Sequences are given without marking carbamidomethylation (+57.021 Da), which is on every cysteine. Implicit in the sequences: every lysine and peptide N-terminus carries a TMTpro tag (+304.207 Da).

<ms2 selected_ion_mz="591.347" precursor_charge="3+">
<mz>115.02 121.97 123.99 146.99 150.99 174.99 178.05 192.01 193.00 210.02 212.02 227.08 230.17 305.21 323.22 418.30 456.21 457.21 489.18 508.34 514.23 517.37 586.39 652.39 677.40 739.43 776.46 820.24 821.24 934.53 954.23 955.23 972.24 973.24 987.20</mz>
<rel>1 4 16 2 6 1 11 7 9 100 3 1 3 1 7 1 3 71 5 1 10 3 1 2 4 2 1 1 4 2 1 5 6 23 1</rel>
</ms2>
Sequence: LVCVTGVSGSGK
Conf.: probable
Close rivals: none
Monoisotopic mass: 1771.0159 Da; Share of listed intensity explained: 5%; Neutral mass: 1771.019 Da; Order not shown by the fragments: T5-G6, G9-S10, G11-K12
Identified fragments:
- y2, 508.34
- y4, 652.39
- y5, 739.43
- b1, 418.30
- b2, 517.37
- b3, 677.40
- b4, 776.46
- b6, 934.53
- tag ion, 305.21

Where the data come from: Proteins were subjected to digestion with trypsin. Spectra from Orbitrap Exploris 480. Fragment peaks have been charge-reduced to 1+ wherever their charge could be determined.